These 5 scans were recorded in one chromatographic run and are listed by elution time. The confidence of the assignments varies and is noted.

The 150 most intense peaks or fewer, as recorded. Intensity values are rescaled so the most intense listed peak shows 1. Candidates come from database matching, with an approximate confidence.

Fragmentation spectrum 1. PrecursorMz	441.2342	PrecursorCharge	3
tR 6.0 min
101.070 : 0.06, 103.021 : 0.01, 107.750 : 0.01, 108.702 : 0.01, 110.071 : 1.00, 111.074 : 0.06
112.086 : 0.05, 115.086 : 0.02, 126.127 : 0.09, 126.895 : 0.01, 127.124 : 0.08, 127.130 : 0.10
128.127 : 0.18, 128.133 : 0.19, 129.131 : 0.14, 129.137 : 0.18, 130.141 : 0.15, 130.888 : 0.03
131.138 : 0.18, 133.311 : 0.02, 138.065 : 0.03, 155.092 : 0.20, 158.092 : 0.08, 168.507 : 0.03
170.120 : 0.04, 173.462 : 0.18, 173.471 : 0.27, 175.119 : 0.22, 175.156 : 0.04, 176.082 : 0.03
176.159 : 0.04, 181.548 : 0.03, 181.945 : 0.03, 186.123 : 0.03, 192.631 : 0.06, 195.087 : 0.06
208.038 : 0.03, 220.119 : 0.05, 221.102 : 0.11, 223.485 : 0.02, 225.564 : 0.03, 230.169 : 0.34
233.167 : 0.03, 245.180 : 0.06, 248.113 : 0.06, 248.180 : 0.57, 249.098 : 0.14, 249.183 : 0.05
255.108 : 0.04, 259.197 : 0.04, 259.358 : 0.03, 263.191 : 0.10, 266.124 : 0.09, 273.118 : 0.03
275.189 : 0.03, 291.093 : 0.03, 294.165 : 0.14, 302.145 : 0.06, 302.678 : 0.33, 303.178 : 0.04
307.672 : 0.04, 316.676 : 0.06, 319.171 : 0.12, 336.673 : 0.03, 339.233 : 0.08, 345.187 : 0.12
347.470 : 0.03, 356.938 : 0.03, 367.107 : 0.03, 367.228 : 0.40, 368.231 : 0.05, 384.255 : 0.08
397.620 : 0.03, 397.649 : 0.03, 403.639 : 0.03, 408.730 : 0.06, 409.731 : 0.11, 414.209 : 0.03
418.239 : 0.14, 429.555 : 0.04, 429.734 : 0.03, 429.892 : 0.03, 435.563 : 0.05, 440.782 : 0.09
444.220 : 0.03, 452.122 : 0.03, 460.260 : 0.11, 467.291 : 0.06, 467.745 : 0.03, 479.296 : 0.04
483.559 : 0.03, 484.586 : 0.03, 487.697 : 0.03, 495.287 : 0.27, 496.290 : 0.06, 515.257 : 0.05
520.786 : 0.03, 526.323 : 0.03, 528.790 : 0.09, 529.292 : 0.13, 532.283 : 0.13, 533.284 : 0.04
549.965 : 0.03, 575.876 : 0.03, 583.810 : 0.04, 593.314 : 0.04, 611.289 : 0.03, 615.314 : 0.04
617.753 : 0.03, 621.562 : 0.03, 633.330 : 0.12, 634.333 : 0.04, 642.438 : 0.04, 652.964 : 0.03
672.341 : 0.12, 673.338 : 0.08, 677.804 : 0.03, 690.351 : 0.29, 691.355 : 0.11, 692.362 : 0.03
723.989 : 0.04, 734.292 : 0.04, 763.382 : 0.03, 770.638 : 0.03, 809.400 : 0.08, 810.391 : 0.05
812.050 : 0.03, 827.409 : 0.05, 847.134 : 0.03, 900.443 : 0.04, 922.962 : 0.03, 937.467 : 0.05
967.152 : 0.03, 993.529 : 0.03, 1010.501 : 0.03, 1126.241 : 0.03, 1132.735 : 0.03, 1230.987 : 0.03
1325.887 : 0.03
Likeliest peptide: [+229.1629]-HQHGTNVGSR
Estimated confidence: 99%
Chemical formula: C51[13C]4H89N20[15N]O17; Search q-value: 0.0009
Peak labels: Imm-Q = 101.07, Imm-H = 110.07, Imm-H isotope = 111.07, Imm-R-NH3 = 112.09, reporter = 126.13, reporter = 127.12, reporter = 127.13, reporter = 128.13, reporter = 128.13, reporter = 129.13, reporter = 129.14, reporter = 130.14, reporter = 131.14, y1-NH3 = 158.09, y1 = 175.12, internal HG = 195.09, cleaved tag = 230.17, internal GTN-H2O = 255.11, internal QH = 266.12, internal GTN = 273.12, y3-NH3 = 302.15, b3-H2O++ = 307.67, b3++ = 316.68, y3 = 319.17, b4-NH3++ = 336.67, a1 = 339.23, b4++ = 345.19, b1 = 367.23, b1 isotope = 368.23, y8++ = 414.21, y4 = 418.24, prec-NH3+++ = 435.56, b6-NH3++ = 444.22, a2 = 467.29, b2 = 495.29, b2 isotope = 496.29, y5-NH3 = 515.26, y5 = 532.28, y5 isotope = 533.28, b3-NH3 = 615.31, y6 = 633.33, y6 isotope = 634.33, b4-NH3 = 672.34, y7 = 690.35, y7 isotope = 691.36, y7 2nd isotope = 692.36, y8-H2O = 809.40, y8-NH3 = 810.39, y8 = 827.41

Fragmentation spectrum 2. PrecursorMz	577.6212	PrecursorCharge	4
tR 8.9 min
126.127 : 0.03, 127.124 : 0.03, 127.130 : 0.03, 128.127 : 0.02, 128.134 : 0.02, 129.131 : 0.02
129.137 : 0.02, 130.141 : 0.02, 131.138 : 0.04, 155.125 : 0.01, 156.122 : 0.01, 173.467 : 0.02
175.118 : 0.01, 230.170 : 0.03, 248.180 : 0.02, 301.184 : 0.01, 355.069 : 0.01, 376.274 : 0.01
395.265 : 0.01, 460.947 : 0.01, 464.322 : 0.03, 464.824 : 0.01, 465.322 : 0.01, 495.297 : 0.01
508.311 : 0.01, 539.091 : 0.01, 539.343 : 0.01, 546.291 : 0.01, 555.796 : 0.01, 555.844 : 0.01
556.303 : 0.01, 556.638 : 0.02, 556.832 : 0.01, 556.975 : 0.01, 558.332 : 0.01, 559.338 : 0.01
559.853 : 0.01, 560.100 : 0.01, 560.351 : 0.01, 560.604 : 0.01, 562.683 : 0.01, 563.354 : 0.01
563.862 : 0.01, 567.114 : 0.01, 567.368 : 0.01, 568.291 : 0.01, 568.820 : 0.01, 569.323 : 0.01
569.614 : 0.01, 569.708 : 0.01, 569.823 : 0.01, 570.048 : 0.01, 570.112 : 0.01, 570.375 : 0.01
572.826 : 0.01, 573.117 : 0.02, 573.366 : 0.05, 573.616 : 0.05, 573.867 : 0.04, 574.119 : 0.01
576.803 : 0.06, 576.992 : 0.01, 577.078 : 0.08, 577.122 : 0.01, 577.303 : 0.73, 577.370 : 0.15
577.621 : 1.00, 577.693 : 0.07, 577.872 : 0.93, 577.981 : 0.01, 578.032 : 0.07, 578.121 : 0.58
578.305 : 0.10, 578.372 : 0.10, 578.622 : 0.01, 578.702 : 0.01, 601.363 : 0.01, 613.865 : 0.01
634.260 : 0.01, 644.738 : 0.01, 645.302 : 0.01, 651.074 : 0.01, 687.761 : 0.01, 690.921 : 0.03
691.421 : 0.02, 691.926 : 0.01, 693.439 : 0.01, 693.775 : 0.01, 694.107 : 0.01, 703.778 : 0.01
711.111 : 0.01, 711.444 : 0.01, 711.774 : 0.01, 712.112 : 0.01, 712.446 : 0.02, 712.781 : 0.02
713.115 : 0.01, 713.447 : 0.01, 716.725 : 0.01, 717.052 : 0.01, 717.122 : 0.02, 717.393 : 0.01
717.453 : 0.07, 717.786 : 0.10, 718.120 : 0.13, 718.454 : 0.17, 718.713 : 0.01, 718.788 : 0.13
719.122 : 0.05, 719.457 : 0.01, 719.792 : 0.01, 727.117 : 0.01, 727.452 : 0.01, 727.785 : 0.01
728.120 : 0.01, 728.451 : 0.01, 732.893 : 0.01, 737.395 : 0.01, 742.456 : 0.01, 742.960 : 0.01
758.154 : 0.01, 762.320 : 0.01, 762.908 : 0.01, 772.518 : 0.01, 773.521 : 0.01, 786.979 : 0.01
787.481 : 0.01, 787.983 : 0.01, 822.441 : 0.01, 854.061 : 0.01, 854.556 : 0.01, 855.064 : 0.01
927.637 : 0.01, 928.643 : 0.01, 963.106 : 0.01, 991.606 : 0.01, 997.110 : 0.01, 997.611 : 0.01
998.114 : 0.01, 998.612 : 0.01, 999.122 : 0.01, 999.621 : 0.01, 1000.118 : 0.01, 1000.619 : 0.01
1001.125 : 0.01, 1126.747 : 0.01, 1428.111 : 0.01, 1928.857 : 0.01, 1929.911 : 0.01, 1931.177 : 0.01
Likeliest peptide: [+229.1629]-SQRPVK[+229.1629]PEPPK[+229.1629]K[+229.1629]
Estimated confidence: 75%
Other candidates: something else [25%]
Peak labels: reporter = 126.13, reporter = 127.12, reporter = 127.13, reporter = 128.13, reporter = 128.13, reporter = 129.13, reporter = 129.14, reporter = 130.14, reporter = 131.14, cleaved tag = 230.17, b3++ = 301.18, y1 = 376.27, b8+++ = 460.95, y4++ = 464.32, y4++ isotope = 464.82, y4++ 2nd isotope = 465.32, y9+++ = 569.71, y9+++ isotope = 570.05, prec-H2O++++ = 573.12, prec-NH3++++ = 573.37, prec-NH3++++ isotope = 573.62, prec-NH3++++ 2nd isotope = 573.87, prec-NH3++++ 3rd isotope = 574.12, prec++++ = 577.62, prec++++ isotope = 577.87, prec++++ 2nd isotope = 578.12, prec++++ 3rd isotope = 578.37, b3 = 601.36, b11+++ = 644.74, b8++ = 690.92, b8++ isotope = 691.42, b8++ 2nd isotope = 691.93, y9++ = 854.06, y9++ isotope = 854.56, y9++ 2nd isotope = 855.06, y4 = 927.64, y4 isotope = 928.64

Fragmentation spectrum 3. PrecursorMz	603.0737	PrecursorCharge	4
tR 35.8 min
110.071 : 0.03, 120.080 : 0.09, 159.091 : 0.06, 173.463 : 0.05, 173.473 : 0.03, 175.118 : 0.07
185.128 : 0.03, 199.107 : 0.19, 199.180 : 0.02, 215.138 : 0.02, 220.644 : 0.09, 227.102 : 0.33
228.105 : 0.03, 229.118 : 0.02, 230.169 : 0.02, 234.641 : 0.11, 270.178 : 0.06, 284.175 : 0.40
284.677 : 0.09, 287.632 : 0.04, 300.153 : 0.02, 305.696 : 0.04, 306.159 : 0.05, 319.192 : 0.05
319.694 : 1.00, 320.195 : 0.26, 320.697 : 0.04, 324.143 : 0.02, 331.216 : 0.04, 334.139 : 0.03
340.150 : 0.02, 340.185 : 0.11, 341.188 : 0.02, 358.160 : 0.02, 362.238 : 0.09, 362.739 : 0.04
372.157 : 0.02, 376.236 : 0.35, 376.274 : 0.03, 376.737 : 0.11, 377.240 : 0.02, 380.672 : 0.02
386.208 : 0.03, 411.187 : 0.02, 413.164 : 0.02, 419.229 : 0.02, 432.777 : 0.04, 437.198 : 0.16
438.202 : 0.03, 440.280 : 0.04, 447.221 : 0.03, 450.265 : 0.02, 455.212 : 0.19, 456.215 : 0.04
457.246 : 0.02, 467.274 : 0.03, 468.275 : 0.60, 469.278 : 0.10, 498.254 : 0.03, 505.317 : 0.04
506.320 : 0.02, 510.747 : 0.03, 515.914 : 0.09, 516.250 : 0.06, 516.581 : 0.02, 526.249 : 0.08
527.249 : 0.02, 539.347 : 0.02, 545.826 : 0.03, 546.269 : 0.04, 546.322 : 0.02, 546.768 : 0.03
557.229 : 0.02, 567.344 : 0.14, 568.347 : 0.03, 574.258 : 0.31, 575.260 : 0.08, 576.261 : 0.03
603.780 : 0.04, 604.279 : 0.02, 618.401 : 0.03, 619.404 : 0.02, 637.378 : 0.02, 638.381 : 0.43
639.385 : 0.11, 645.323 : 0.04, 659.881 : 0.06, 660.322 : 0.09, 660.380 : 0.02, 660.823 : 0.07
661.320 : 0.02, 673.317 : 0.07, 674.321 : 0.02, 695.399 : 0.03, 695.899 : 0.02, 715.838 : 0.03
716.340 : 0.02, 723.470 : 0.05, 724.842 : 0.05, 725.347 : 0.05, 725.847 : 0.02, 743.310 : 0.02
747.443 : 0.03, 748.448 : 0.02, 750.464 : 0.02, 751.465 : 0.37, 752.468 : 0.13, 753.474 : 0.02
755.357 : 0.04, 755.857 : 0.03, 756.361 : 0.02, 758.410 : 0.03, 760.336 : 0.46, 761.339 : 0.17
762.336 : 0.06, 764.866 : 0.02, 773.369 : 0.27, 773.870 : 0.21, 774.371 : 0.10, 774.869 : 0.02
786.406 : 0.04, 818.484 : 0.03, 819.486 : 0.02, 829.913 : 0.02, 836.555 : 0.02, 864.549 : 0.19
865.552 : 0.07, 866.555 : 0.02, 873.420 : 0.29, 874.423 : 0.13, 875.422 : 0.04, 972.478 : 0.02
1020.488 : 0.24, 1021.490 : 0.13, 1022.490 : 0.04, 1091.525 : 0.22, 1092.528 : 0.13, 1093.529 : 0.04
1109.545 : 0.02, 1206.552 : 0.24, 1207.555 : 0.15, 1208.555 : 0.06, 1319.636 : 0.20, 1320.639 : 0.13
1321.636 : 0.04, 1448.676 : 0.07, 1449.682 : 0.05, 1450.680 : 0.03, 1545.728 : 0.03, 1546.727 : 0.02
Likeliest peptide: [+229.1629]-THVALLPELDAFLWHMMR
Estimated confidence: 99%
Chemical formula: C109[13C]4H174N27[15N]O26S2; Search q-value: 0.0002
Peak labels: Imm-H = 110.07, Imm-F = 120.08, Imm-W = 159.09, y1 = 175.12, internal AL = 185.13, internal PE-CO = 199.11, internal PE = 227.10, internal PE isotope = 228.11, internal LD = 229.12, cleaved tag = 230.17, b2++ = 234.64, b3++ = 284.18, b3++ isotope = 284.68, y4++ = 287.63, internal LDA = 300.15, y2 = 306.16, b4++ = 319.69, b4++ isotope = 320.20, b4++ 2nd isotope = 320.70, internal WH = 324.14, b1 = 331.22, internal DAF = 334.14, internal ELD-H2O = 340.15, internal LPE = 340.19, internal LPE isotope = 341.19, internal ELD = 358.16, y5-NH3++ = 372.16, b5++ = 376.24, b5++ isotope = 376.74, b5++ 2nd isotope = 377.24, y5++ = 380.67, b6++ = 432.78, y3 = 437.20, y3 isotope = 438.20, a2 = 440.28, internal LDAF = 447.22, b2-H2O = 450.27, internal PELD = 455.21, internal PELD isotope = 456.22, b2 = 468.28, b2 isotope = 469.28, y7++ = 510.75, y12+++ = 515.91, y12+++ isotope = 516.25, y12+++ 2nd isotope = 516.58, internal PELDA = 526.25, internal PELDA isotope = 527.25, a3 = 539.35, b8++ = 545.83, y8++ = 546.27, y8++ isotope = 546.77, y4-NH3 = 557.23, b3 = 567.34, b3 isotope = 568.35, y4 = 574.26, y4 isotope = 575.26, y4 2nd isotope = 576.26, b4 = 638.38, b4 isotope = 639.39, b10++ = 659.88, y10++ = 660.32, b10++ isotope = 660.38, y10++ isotope = 660.82, y10++ 2nd isotope = 661.32, internal PELDAF = 673.32, internal PELDAF isotope = 674.32, b11++ = 695.40, b11++ isotope = 695.90, y11-H2O++ = 715.84, y11-H2O++ isotope = 716.34, a5 = 723.47, y11++ = 724.84, y11++ isotope = 725.35, y11++ 2nd isotope = 725.85, y5-NH3 = 743.31, b5 = 751.47, b5 isotope = 752.47, b5 2nd isotope = 753.47, y5 = 760.34, y5 isotope = 761.34, y5 2nd isotope = 762.34, y12++ = 773.37, y12++ isotope = 773.87, y12++ 2nd isotope = 774.37, y12++ 3rd isotope = 774.87, y13++ = 829.91, a6 = 836.56, b6 = 864.55, b6 isotope = 865.55, b6 2nd isotope = 866.56, y6 = 873.42, y6 isotope = 874.42, y6 2nd isotope = 875.42, y7 = 1020.49, y7 isotope = 1021.49, y7 2nd isotope = 1022.49, y8 = 1091.53, y8 isotope = 1092.53, y8 2nd isotope = 1093.53, y9 = 1206.55, y9 isotope = 1207.56, y9 2nd isotope = 1208.56, y10 = 1319.64, y10 isotope = 1320.64, y10 2nd isotope = 1321.64, y11 = 1448.68, y11 isotope = 1449.68, y11 2nd isotope = 1450.68, y12 = 1545.73, y12 isotope = 1546.73

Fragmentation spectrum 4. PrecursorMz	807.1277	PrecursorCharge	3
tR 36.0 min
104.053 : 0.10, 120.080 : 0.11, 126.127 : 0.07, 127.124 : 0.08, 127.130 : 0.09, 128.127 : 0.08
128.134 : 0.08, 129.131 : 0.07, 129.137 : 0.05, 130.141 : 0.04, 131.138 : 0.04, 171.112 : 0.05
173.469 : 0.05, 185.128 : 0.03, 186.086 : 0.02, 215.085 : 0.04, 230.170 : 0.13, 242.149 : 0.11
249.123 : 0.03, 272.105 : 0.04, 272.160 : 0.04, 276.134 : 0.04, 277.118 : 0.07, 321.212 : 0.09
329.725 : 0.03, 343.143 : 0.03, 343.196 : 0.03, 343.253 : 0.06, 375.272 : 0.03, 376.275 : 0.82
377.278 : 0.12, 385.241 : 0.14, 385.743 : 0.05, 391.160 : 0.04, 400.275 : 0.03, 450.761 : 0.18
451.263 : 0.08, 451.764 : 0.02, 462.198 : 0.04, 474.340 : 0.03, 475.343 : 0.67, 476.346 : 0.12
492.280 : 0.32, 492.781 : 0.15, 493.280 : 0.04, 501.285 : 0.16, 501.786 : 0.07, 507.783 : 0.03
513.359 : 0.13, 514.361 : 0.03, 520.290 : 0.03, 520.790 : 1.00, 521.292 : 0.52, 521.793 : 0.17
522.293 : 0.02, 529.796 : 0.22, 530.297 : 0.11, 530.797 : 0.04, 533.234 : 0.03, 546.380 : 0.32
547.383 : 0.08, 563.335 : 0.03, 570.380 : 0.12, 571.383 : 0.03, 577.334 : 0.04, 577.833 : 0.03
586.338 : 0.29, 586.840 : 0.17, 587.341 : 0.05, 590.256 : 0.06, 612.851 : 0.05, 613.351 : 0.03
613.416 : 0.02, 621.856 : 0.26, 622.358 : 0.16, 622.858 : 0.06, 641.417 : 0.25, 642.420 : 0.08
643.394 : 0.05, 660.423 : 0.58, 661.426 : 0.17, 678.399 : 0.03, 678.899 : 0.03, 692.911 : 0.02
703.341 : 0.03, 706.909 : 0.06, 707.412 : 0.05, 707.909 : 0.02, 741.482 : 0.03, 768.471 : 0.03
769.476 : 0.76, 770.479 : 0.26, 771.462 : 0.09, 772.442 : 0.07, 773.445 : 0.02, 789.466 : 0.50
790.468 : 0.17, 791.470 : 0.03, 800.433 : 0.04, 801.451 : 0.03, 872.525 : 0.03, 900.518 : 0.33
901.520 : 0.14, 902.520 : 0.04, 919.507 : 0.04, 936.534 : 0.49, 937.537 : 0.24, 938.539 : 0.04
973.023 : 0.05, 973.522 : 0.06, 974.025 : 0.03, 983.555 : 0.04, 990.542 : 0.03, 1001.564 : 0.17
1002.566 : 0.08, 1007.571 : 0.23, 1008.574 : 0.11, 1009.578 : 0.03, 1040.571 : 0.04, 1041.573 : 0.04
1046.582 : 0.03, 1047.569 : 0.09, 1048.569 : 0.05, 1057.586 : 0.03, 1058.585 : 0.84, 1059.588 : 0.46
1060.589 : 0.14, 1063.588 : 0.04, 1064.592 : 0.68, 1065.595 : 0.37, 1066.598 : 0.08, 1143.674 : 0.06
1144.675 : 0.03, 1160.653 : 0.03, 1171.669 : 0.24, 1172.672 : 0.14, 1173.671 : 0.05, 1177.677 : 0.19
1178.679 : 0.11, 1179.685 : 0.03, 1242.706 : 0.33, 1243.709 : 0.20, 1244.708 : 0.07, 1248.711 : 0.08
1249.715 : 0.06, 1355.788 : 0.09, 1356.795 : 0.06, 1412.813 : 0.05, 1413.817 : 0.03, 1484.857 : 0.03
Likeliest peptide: [+229.1629]-IGIGAQMTGLALGAFENAVK[+229.1629]
Estimated confidence: 99%
Chemical formula: C103[13C]8H185N25[15N]2O30S; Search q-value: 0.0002
Peak labels: Imm-M = 104.05, Imm-F = 120.08, reporter = 126.13, reporter = 127.12, reporter = 127.13, reporter = 128.13, reporter = 128.13, reporter = 129.13, reporter = 129.14, reporter = 130.14, reporter = 131.14, internal GI = 171.11, internal LA = 185.13, internal NA = 186.09, cleaved tag = 230.17, internal IGA = 242.15, internal FE-CO = 249.12, internal TGL = 272.16, internal GAF = 276.13, internal FE = 277.12, internal TGLA = 343.20, b1 = 343.25, y1 = 376.28, y1 isotope = 377.28, internal FEN = 391.16, b2 = 400.28, internal AFEN = 462.20, y2 = 475.34, y2 isotope = 476.35, b3 = 513.36, b3 isotope = 514.36, y3 = 546.38, y3 isotope = 547.38, b4 = 570.38, b4 isotope = 571.38, b5 = 641.42, b5 isotope = 642.42, y4-NH3 = 643.39, y4 = 660.42, y4 isotope = 661.43, a6 = 741.48, b6 = 769.48, b6 isotope = 770.48, y5-H2O = 771.46, y5-NH3 = 772.44, y5-NH3 isotope = 773.45, y5 = 789.47, y5 isotope = 790.47, y5 2nd isotope = 791.47, prec-NH3+++ = 801.45, a7 = 872.53, b7 = 900.52, b7 isotope = 901.52, b7 2nd isotope = 902.52, y6-NH3 = 919.51, y6 = 936.53, y6 isotope = 937.54, y6 2nd isotope = 938.54, b8-H2O = 983.56, y7-NH3 = 990.54, b8 = 1001.56, b8 isotope = 1002.57, y7 = 1007.57, y7 isotope = 1008.57, y7 2nd isotope = 1009.58, b9-H2O = 1040.57, b9-H2O isotope = 1041.57, y8-H2O = 1046.58, y8-NH3 = 1047.57, y8-NH3 isotope = 1048.57, b9 = 1058.59, b9 isotope = 1059.59, b9 2nd isotope = 1060.59, y8 = 1064.59, y8 isotope = 1065.60, y8 2nd isotope = 1066.60, a10 = 1143.67, a10 isotope = 1144.68, y9-NH3 = 1160.65, b10 = 1171.67, b10 isotope = 1172.67, b10 2nd isotope = 1173.67, y9 = 1177.68, y9 isotope = 1178.68, y9 2nd isotope = 1179.69, b11 = 1242.71, b11 isotope = 1243.71, b11 2nd isotope = 1244.71, y10 = 1248.71, y10 isotope = 1249.72, b12 = 1355.79, b12 isotope = 1356.80, b13 = 1412.81, b13 isotope = 1413.82

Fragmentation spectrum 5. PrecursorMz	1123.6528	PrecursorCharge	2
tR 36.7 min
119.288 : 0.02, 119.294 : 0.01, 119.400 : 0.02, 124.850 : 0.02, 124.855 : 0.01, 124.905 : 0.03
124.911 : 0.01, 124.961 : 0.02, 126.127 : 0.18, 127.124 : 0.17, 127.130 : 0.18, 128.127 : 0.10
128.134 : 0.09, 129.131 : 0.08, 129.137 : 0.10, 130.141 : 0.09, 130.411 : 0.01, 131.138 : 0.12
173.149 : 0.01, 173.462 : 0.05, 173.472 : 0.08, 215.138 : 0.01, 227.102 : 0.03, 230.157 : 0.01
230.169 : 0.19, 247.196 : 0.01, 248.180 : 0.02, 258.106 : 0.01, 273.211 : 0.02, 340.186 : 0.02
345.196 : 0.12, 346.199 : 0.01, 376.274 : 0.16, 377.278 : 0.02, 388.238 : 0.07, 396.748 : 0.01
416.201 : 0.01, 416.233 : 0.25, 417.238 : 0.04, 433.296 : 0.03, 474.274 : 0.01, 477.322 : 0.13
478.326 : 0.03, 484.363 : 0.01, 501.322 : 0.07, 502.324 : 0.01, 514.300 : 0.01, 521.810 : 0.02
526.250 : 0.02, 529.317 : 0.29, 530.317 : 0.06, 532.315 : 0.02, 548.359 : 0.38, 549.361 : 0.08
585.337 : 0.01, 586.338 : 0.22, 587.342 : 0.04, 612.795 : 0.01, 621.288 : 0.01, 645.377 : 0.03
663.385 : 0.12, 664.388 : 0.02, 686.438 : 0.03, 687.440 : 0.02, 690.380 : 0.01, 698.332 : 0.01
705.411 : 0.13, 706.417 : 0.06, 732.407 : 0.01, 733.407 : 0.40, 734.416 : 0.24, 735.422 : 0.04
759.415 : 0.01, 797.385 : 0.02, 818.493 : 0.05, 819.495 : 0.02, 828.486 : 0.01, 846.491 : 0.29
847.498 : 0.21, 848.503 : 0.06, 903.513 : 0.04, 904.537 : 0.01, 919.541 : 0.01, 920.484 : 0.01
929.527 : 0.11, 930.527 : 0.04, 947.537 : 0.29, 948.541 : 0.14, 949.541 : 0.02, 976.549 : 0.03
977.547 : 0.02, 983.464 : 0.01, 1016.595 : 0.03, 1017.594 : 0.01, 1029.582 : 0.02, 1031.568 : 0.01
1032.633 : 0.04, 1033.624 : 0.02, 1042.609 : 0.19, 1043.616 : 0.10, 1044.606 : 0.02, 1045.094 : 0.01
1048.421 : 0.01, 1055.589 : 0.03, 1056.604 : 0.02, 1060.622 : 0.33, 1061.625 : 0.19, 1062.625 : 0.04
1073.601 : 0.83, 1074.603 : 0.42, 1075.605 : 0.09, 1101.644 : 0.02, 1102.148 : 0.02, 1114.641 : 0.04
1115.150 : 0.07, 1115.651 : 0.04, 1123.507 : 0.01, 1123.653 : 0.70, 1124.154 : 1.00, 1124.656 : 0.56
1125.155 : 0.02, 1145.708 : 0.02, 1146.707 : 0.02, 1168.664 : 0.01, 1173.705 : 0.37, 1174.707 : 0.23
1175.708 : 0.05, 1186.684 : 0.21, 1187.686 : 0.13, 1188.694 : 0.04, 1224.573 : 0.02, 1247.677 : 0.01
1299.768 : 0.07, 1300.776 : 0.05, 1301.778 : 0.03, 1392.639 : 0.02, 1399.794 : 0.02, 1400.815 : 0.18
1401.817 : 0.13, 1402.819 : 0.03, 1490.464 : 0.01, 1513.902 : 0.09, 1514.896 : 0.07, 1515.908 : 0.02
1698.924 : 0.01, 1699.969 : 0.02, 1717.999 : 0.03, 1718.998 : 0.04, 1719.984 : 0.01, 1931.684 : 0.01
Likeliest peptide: [+229.1629]-DAIGFITLLPEIADATK[+229.1629]
Estimated confidence: 99%
Chemical formula: C98[13C]8H174N20[15N]2O30; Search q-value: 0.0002
Peak labels: reporter = 126.13, reporter = 127.12, reporter = 127.13, reporter = 128.13, reporter = 128.13, reporter = 129.13, reporter = 129.14, reporter = 130.14, reporter = 131.14, internal IT = 215.14, internal PE = 227.10, cleaved tag = 230.17, internal ADA = 258.11, internal LPE = 340.19, b1 = 345.20, b1 isotope = 346.20, y1 = 376.27, y1 isotope = 377.28, a2 = 388.24, b2 = 416.23, b2 isotope = 417.24, y2 = 477.32, y2 isotope = 478.33, a3 = 501.32, a3 isotope = 502.32, internal PEIAD = 526.25, b3 = 529.32, b3 isotope = 530.32, y3 = 548.36, y3 isotope = 549.36, y9-NH3++ = 585.34, b4 = 586.34, b4 isotope = 587.34, y4-H2O = 645.38, y4 = 663.39, y4 isotope = 664.39, a5 = 705.41, a5 isotope = 706.42, b5 = 733.41, b5 isotope = 734.42, b5 2nd isotope = 735.42, a6 = 818.49, a6 isotope = 819.50, b6-H2O = 828.49, b6 = 846.49, b6 isotope = 847.50, b6 2nd isotope = 848.50, a7 = 919.54, b7-H2O = 929.53, b7-H2O isotope = 930.53, b7 = 947.54, b7 isotope = 948.54, b7 2nd isotope = 949.54, y7 = 976.55, y7 isotope = 977.55, b8-H2O = 1042.61, b8-H2O isotope = 1043.62, y8-H2O = 1055.59, b8 = 1060.62, b8 isotope = 1061.63, b8 2nd isotope = 1062.63, y8 = 1073.60, y8 isotope = 1074.60, y8 2nd isotope = 1075.61, prec-H2O++ = 1114.64, prec-NH3++ = 1115.15, prec-NH3++ isotope = 1115.65, prec++ = 1123.65, prec++ isotope = 1124.15, prec++ 2nd isotope = 1124.66, prec++ 3rd isotope = 1125.16, a9 = 1145.71, a9 isotope = 1146.71, y9-H2O = 1168.66, b9 = 1173.71, b9 isotope = 1174.71, b9 2nd isotope = 1175.71, y9 = 1186.68, y9 isotope = 1187.69, y9 2nd isotope = 1188.69, y10 = 1299.77, y10 isotope = 1300.78, y10 2nd isotope = 1301.78, b11 = 1399.79, y11 = 1400.82, y11 isotope = 1401.82, y11 2nd isotope = 1402.82, y12 = 1513.90, y12 isotope = 1514.90, y12 2nd isotope = 1515.91, y14-H2O = 1699.97, y14 = 1718.00, y14 isotope = 1719.00

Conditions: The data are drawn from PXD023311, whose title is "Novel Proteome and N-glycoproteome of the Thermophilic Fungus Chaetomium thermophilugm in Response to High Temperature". The sample originates from Thermochaetoides thermophila. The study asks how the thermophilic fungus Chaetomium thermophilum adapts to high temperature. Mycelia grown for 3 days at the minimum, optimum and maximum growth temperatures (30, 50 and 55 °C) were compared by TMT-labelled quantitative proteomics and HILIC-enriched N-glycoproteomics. The digesting enzyme was trypsin. Instrument = Q Exactive Plus; fragmentation = HCD.